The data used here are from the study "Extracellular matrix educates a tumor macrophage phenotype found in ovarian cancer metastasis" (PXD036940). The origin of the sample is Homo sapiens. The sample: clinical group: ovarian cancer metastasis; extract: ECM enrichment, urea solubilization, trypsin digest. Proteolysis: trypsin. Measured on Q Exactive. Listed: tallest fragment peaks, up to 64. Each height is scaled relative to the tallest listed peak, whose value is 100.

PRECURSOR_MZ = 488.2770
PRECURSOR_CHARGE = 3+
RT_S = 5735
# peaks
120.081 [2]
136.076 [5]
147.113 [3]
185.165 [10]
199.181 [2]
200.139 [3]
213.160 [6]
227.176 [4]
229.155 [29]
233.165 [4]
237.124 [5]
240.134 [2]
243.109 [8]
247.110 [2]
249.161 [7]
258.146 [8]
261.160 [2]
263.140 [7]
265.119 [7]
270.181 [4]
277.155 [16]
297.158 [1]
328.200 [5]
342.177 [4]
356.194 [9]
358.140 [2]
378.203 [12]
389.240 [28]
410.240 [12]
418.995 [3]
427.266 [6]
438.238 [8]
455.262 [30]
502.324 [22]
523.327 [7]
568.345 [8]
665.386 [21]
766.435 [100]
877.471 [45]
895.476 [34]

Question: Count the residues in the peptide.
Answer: Its length is 13 residues.

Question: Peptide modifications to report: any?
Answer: No reportable modification.

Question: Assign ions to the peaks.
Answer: y1 +K (147.113), y3 +LE (389.240), y4 +L (502.324), y5 +Y (665.386), y6 +T (766.435), y7 +E (895.476), b2 +IV (213.160), b3 +G (270.181), b5 +AN (455.262), b6 +I (568.345), y2-H2O (258.146), y7-H2O (877.471), b5-NH3 (438.238), a2 (185.165), a5 (427.266), internal-LL-CO (199.181), internal-LL (227.176), internal-TY-CO (237.124), internal-GAN (243.109), internal-TY-H2O (247.110), internal-YL-CO (249.161), internal-TY (265.119), internal-YL (277.155), internal-VGAN (342.177), internal-GANI (356.194), internal-TYL (378.203), Y immonium (136.076)

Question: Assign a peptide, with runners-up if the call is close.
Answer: {"IVGANIETYLLEK": 0.99}

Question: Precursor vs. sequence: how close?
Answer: The m/z should be 488.2766 in theory, so the error is +0.9 ppm.

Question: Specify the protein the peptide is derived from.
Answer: Myosin-10 (MYH10, P35580), residues 256 to 268; it is shared, with other genes numbering 3.